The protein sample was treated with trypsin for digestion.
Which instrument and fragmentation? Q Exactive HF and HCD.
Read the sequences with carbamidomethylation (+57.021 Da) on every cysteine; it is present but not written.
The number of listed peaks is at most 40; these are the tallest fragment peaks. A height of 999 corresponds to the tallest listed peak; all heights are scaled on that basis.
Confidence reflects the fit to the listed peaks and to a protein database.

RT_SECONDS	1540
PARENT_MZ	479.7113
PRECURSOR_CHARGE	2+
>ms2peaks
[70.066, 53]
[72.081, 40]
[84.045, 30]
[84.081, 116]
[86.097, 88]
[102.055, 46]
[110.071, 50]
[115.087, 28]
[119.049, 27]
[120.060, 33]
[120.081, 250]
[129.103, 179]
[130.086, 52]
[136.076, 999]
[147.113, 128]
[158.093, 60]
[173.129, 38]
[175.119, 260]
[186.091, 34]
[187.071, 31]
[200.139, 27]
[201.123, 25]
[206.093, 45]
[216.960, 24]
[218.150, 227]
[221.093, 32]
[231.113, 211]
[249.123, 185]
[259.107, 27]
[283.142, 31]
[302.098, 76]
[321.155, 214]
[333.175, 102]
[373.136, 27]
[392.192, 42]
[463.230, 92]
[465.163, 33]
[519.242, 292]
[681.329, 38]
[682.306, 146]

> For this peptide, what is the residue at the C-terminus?
K (lysine).

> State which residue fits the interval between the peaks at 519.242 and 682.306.
They sit 163.064 apart, and that matches tyrosine (Y) (residue mass 163.063).

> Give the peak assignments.
136.076: immonium Y; 519.242: y5; 120.081: immonium F; 218.150: y2; 249.123: a2; 129.103: y1-H2O; 682.306: y6; 147.113: y1; 84.081: immonium K-NH3; 333.175: y3; 302.098: internal GED; 130.086: y1-NH3; 102.055: a1; 465.163: internal YGED; 221.093: internal YG; 187.071: internal GE; 84.045: immonium E-H2O; 373.136: internal GEDA; 200.139: y2-H2O; 259.107: b2-H2O; 201.123: y2-NH3

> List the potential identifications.
EFYGEDAK
Confidence: almost certain, 99%

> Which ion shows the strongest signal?
The ion observed at m/z 136.076 is immonium Y. It represents the immonium ion of tyrosine.